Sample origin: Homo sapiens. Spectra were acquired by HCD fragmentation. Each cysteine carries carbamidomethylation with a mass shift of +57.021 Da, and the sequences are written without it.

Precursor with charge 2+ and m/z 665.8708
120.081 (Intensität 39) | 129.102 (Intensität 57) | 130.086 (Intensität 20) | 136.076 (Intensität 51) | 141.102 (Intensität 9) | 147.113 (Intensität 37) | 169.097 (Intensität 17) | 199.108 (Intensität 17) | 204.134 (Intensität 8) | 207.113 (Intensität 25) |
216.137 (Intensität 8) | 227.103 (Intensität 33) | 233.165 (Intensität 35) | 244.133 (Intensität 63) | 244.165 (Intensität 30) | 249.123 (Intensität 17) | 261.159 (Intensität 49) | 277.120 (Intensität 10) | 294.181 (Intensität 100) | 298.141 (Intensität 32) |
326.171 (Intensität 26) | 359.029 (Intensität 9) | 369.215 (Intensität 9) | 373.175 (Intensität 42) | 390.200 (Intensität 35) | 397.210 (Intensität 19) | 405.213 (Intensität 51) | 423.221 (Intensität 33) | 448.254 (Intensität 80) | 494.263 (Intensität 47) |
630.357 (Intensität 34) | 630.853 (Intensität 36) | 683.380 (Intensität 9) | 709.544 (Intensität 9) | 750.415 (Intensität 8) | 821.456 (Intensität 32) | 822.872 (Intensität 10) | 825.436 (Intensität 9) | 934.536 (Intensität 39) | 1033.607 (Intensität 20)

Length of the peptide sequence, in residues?
It contains 12 residues.

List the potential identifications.
APEVLAQKPYSK
How sure: confident

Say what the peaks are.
{"y1-H2O": 129.102, "y1-NH3": 130.086, "immonium Y": 136.076, "a2": 141.102, "y1": 147.113, "b2": 169.097, "y2-H2O": 216.137, "b3": 298.141, "internal PEV": 326.171, "a4": 369.215, "b4": 397.210, "y4": 494.263, "y11 2+": 630.357, "y11 2+ 13C": 630.853, "y6": 750.415, "y7": 821.456, "b9": 934.536, "y9": 1033.607}